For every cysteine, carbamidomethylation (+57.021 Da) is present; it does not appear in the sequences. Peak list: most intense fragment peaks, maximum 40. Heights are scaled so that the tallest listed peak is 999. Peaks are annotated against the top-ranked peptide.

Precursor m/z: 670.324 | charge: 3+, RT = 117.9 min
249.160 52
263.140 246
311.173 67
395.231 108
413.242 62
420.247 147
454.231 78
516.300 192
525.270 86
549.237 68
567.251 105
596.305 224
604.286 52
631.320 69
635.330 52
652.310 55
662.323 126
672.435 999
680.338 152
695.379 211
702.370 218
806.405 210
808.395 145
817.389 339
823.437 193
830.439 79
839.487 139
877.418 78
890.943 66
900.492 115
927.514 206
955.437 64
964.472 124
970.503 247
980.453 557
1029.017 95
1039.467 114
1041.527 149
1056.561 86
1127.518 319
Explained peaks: {"263.140": "y5(2+)", "454.231": "y4", "525.270": "y5", "549.237": "b5-H2O", "567.251": "b5", "596.305": "y6", "662.323": "b6-H2O", "680.338": "b6", "695.379": "y7", "806.405": "y8-NH3", "808.395": "b7", "823.437": "y8", "970.503": "y9", "1039.467": "b9", "1041.527": "y10"}
Candidates, best first:
- LHNDSIQCAFQVAAYGSK [0.99]
PTMs: only the fixed ones; Chemical formula: C87H133N25O28S; Theoretical neutral mass: 2007.9473 Da; Share of listed intensity explained: 35%; Cleavages seen: 10 of 17; From protein: SAG-related sequence SRS48Q (TGRH88_038600, A0A7J6JXL6); Precursor neutral mass: 2007.950 Da

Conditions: The study's record names Homo sapiens and Toxoplasma gondii RH. Recorded for this sample: strain: RH AP2XII-1 mAID / AP2XI-2 mAID; material: infected human foreskin fibroblast cells; genotype: AP2XII-1 and AP2XI-2 conditional double knockdown (auxin-inducible degron); treatment: indole-3-acetic acid (AP2 depletion); time: 48 h; medium: DMEM with 10% fetal bovine serum. Digest: trypsin. Acquisition was done on Q Exactive HF.